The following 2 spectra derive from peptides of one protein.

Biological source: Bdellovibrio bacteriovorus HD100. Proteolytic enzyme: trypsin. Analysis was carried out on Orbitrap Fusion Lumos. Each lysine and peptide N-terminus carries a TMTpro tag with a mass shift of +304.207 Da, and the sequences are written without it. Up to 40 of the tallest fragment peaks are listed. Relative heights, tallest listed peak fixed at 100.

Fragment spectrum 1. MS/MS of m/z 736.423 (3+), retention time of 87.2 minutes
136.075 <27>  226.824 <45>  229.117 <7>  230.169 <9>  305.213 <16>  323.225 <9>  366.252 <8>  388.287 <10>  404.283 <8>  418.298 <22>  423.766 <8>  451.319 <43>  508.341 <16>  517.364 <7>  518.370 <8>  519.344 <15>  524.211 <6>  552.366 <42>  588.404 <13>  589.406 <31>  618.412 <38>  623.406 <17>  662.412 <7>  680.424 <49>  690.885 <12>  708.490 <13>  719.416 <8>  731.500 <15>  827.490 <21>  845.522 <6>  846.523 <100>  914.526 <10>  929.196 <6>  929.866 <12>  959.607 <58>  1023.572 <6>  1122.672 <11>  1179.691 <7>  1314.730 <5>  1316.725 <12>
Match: ITVLDLYGNSFGATK
Est. probability: 0.99
Annotation: 846.523 b5; 959.607 b6; 680.424 y4; 451.319 y1; 552.366 y2; 618.412 b3; 136.075 imm Y; 418.298 b1; 827.490 y5; 623.406 y3; 305.213 tag ion; 731.500 b4; 519.344 b2; 1122.672 b7; 914.526 y6; 662.412 y4-H2O; 1179.691 b8; 229.117 LD internal

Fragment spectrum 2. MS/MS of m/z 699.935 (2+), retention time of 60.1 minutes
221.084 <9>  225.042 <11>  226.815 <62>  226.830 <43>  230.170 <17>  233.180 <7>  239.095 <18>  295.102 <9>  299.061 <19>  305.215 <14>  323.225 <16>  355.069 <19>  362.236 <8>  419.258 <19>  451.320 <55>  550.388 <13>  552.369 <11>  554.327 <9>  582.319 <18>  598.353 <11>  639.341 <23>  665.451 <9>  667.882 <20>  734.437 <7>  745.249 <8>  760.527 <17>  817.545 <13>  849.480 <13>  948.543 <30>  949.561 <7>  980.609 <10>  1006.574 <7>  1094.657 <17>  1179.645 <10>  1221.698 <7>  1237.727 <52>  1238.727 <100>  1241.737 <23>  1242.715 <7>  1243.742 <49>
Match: NYGPLVK
Est. probability: 0.99
Annotation: 451.320 y1; 948.543 b6; 639.341 b3; 419.258 b1; 582.319 b2; 760.527 y4; 305.215 tag ion; 817.545 y5; 550.388 y2; 849.480 b5; 980.609 y6; 554.327 a2

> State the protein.
Uncharacterized protein (Bd0082, Q6MRJ7).

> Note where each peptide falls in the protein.
NYGPLVK (229-235), ITVLDLYGNSFGATK (655-669).

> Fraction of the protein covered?
Covered: 22 of 685 residues = 3%.